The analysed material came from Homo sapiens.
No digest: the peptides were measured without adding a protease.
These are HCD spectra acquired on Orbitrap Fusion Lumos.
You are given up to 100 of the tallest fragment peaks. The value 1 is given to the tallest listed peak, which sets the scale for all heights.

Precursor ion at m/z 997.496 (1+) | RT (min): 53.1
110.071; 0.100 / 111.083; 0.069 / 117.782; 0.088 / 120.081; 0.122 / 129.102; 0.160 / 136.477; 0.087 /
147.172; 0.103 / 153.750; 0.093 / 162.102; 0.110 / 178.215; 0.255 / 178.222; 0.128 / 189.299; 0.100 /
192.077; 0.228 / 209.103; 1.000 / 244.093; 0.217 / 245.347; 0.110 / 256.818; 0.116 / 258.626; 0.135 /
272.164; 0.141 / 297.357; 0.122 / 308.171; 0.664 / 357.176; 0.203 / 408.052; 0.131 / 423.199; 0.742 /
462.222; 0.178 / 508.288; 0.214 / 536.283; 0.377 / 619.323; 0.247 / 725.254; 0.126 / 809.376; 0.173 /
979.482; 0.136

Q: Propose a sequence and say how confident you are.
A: AHVDLTGDGL [near certain]

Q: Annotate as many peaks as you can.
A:
462.222  y5
209.103  b2
308.171  b3
423.199  b4
536.283  b5
809.376  b8
619.323  b6-H2O
508.288  a5
979.482  prec-H2O
110.071  imm. H

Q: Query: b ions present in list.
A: b2, b3, b4, b5 and b8.

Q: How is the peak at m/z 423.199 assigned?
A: The ion at m/z 423.199 is b4, corresponding to the first 4 residues (AHVD), charge 1+.